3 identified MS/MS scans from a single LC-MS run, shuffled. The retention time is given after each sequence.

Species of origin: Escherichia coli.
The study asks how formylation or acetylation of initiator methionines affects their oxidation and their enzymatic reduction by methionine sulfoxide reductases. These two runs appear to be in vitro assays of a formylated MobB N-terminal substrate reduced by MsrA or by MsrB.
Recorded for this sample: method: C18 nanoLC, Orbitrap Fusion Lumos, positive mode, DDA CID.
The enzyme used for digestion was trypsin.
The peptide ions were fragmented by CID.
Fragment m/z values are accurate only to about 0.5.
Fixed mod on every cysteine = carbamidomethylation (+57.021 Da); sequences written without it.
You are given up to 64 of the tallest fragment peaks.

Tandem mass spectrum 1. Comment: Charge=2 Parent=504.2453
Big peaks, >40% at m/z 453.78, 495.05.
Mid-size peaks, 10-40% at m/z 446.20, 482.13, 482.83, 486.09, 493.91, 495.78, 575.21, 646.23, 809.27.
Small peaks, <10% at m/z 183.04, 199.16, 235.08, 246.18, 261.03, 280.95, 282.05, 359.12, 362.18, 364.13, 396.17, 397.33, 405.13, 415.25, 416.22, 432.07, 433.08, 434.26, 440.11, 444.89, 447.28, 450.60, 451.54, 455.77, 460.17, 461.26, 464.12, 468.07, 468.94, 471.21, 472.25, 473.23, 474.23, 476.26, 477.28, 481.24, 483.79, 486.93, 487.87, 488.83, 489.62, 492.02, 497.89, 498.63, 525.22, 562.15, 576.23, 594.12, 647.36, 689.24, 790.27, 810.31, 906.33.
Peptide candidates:
#1 TPM[+31.9898]AESIAR (prob. 0.90)
Peak labels:
199.16	b2
246.18	y2
359.12	y3
362.18	b3
433.08	b4
434.26	b4 13C
446.20	y4
447.28	y4 13C
453.78	y8++
495.05	prec-H2O++
562.15	b5
575.21	y5
576.23	y5 13C
646.23	y6
647.36	y6 13C
809.27	y7
810.31	y7 13C
906.33	y8
tR = 27.6 min

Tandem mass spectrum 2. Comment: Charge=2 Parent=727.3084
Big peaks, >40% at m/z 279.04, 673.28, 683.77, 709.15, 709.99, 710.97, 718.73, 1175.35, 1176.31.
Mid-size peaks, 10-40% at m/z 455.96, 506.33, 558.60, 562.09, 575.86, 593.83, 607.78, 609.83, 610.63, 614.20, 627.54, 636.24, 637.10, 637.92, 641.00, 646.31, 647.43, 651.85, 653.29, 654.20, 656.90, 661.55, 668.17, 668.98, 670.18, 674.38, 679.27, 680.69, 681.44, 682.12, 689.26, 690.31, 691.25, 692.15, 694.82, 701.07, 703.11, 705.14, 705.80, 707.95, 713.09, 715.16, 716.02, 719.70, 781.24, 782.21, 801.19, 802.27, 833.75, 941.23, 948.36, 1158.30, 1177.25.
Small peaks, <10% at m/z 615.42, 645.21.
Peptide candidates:
#1 YDNLFQCSFPY (prob. 0.98)
Peak labels:
279.04	y2 or b2
636.24	b5-NH3
653.29	b5
654.20	b5 13C
673.28	y5
674.38	y5 13C
781.24	b6
782.21	b6 13C
801.19	y6
802.27	y6 13C
941.23	b7
948.36	y7
1158.30	b9-NH3 or y9-NH3
1175.35	y9 or b9
tR = 101.7 min

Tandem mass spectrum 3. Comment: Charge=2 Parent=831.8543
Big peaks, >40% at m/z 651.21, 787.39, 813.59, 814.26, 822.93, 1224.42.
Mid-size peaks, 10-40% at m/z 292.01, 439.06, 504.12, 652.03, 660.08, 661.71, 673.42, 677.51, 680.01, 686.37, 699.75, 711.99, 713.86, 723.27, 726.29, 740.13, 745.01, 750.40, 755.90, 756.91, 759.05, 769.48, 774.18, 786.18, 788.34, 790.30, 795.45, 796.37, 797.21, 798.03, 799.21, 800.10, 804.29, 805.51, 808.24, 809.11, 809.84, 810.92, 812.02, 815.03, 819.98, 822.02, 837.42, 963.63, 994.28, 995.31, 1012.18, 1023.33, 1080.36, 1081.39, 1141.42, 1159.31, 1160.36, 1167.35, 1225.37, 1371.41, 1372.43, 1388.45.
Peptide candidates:
#1 M[+31.9898]QFGSGWWFNDQK (prob. 0.90)
Peak labels:
292.01	b2
439.06	b3
504.12	y4
651.21	y5
652.03	y5 13C
686.37	y11++
750.40	y12++
808.24	b7-H2O
822.93	prec-H2O++
837.42	y6
994.28	b8-H2O
995.31	b8-H2O 13C
1012.18	b8
1023.33	y7
1080.36	y8
1081.39	y8 13C
1141.42	b9-H2O
1159.31	b9
1160.36	b9 13C
1167.35	y9
1224.42	y10
1225.37	y10 13C
1371.41	y11
1372.43	y11 13C
1388.45	b11
tR = 90.5 min